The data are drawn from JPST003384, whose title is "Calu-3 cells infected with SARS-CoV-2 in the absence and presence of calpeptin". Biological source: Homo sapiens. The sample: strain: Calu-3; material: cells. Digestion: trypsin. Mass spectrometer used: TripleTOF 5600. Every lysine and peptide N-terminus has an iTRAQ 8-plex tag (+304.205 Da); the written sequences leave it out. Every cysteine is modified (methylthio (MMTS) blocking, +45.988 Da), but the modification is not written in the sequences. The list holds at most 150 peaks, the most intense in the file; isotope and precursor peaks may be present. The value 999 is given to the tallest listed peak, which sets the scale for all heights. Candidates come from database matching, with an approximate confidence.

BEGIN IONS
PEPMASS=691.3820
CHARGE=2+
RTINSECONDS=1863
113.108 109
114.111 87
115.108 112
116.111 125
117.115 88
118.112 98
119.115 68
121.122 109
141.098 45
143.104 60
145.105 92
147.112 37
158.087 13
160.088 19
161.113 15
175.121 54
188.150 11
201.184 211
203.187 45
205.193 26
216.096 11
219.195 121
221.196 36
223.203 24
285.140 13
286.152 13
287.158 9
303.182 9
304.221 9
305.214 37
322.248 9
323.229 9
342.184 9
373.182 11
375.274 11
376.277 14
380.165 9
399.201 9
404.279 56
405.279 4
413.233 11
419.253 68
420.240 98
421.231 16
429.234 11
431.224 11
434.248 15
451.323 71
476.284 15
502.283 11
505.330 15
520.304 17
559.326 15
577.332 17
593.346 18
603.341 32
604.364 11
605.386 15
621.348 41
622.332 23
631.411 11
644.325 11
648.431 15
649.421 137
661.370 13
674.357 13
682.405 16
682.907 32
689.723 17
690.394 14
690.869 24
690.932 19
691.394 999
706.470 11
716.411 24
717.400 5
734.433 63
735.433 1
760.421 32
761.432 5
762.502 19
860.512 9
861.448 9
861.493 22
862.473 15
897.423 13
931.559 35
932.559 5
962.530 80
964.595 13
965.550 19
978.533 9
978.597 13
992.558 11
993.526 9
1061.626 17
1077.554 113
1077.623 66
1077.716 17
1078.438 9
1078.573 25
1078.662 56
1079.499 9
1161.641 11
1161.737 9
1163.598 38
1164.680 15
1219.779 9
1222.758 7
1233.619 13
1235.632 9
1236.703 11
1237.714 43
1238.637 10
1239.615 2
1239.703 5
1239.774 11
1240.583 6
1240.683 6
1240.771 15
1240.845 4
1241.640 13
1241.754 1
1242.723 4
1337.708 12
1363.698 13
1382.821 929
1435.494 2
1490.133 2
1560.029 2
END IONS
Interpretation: DTTVGTLSQR
Match probability: 90%
Modifications: only the fixed ones
Chemical formula: C50[13C]7H100N17[15N]O21
Theoretical neutral mass: 1380.7516 Da
Precursor mass error: -1.5 ppm
Intensity explained: 22%
Bonds covered: 7 of 9
Order not fixed by the main ion series: G5-L7
Peak identities:
116.111  tag reporter
115.108  tag reporter
113.108  tag reporter
121.122  tag reporter
118.112  tag reporter
420.240  b1
117.115  tag reporter
114.111  tag reporter
962.530  y9
119.115  tag reporter
175.121  y1
305.214  tag ion
760.421  y7
622.332  b3
861.493  y8
286.152  y2-NH3
661.370  y6
992.558  b7
373.182  y3-NH3
644.325  y6-NH3
303.182  y2
861.448  b6-H2O